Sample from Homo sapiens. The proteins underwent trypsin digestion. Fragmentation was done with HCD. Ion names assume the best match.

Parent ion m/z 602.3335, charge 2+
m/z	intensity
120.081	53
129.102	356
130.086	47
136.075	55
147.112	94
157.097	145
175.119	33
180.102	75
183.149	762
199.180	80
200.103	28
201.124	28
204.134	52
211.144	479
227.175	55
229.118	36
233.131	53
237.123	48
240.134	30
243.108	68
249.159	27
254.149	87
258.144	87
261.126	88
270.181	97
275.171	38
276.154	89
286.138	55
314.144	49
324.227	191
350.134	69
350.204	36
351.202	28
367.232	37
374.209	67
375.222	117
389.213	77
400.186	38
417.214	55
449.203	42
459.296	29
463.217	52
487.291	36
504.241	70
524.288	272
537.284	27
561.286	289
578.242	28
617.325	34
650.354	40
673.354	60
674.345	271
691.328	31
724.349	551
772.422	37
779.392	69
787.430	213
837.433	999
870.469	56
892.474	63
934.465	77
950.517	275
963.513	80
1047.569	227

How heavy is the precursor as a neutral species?
M = (m/z − 1.00728) × 2 = 1202.652 Da.

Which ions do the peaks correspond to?
129.102: a1+ | 130.086: y1-NH3+ | 136.075: imm Y | 147.112: y1+ | 157.097: b1+ | 183.149: internal PI-CO | 199.180: internal IL-CO | 201.124: internal EV-CO | 211.144: internal PI | 227.175: internal IL | 229.118: internal EV | 254.149: b2+ | 258.144: y2-H2O+ | 276.154: y2+ | 286.138: internal GEV | 324.227: internal PIL | 350.134: internal YGE | 367.232: b3+ | 375.222: y3+ | 449.203: internal YGEV | 463.217: internal LYGE | 487.291: internal PILY | 524.288: y9++ | 561.286: y5+ | 673.354: internal PILYGE | 724.349: y6+ | 837.433: y7+ | 950.517: y8+ | 1047.569: y9+

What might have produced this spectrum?
(carb)-IPILYGEVEK (almost certain, 99%)

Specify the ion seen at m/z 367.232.
For m/z 367.232, the assignment is b3+: the first 3 residues (IPI), charge 1+.